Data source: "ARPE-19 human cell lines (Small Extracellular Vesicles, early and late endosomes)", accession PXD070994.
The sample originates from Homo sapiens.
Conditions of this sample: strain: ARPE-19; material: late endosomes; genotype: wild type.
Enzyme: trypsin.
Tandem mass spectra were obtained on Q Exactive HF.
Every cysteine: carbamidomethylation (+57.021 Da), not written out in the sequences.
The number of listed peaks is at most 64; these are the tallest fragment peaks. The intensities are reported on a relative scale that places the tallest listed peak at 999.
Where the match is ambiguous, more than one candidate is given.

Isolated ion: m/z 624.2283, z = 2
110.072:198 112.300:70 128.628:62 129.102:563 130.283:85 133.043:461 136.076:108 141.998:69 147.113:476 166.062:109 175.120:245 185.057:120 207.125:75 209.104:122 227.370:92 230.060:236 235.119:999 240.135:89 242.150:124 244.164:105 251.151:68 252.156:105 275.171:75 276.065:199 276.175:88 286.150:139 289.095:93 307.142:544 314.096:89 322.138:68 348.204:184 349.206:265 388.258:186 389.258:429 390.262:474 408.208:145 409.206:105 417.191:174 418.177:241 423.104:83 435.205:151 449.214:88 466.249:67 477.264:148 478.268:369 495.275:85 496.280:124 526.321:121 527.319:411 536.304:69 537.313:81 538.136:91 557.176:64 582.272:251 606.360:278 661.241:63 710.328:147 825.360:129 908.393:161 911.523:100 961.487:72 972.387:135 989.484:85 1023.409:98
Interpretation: CDM[Oxidation]DQFQCK (prob. 99%)
Modifications: oxidation on M3
Precursor mass error: +0.3 ppm
Matched intensity: 33%
Cleavages seen: 7 of 8
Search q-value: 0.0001
Protein match: Prolow-density lipoprotein receptor-related protein 1 (LRP1, Q07954)
Assignments: 129.102: y1-H2O, 133.043: a1, 147.113: y1, 276.065: b2, 307.142: y2, 417.191: y3-H2O, 418.177: y3-NH3, 423.104: b3, 435.205: y3, 538.136: b4, 582.272: y4, 710.328: y5, 825.360: y6, 908.393: y7-CH4SO, 972.387: y7